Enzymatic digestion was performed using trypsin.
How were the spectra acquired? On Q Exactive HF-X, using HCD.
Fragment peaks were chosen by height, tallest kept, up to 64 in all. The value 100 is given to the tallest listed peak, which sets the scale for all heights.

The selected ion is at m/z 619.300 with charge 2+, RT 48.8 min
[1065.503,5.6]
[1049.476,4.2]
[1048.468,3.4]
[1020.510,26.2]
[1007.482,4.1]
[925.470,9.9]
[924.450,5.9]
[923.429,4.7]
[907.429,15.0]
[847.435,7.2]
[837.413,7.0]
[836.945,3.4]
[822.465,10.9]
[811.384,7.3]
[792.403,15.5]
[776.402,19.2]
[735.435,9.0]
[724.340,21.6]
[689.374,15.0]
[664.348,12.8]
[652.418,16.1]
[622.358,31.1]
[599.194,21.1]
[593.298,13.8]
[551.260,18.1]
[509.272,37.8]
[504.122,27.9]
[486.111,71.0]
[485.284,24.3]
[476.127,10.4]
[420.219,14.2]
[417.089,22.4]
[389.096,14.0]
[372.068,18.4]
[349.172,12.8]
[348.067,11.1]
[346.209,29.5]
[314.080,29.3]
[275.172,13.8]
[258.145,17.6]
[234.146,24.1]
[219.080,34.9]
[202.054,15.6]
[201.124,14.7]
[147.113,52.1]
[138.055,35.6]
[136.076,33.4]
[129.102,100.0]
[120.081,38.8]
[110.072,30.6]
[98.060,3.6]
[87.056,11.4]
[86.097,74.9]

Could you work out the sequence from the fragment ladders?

The precursor at m/z 619.300, charge 2+, has a neutral mass of 1236.585 Da.

Here is the y series, read from the C-terminus and starting from water plus a proton (19.018):
y1 147.113: +128.095 = K
y2 234.146: +87.033 = S
y3 349.172: +115.026 = D
y5 593.298: +244.126 = a gap that could be F + P, or L/I + M
y6 724.340: +131.042 = M
y7 837.413: +113.073 = L/I
y9 1065.503: +228.090 = a gap that could be M + P, or N + N
What remains between the final y ion and the whole peptide (MH+)? 172.09 = a gap that could be A + T

Together the steps give <gap 172.09><gap 228.090>LM<gap 244.126>DSK, with each open stretch written as its mass. Any L could be I.

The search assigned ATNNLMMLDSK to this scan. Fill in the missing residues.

Gap 172.09 -> AT (172.085)
Gap 228.090 -> NN (228.086)
Gap 244.126 -> ML (244.125)
Whole peptide: calculated 1236.584 Da, measured 1236.585.

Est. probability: 99%
Peak labels: {"imm(L/I)": 86.097, "imm(N)": 87.056, "y1-H2O": 129.102, "y1": 147.113, "y2": 234.146, "y3": 349.172, "y5": 593.298, "y6": 724.340, "y7": 837.413, "y9": 1065.503}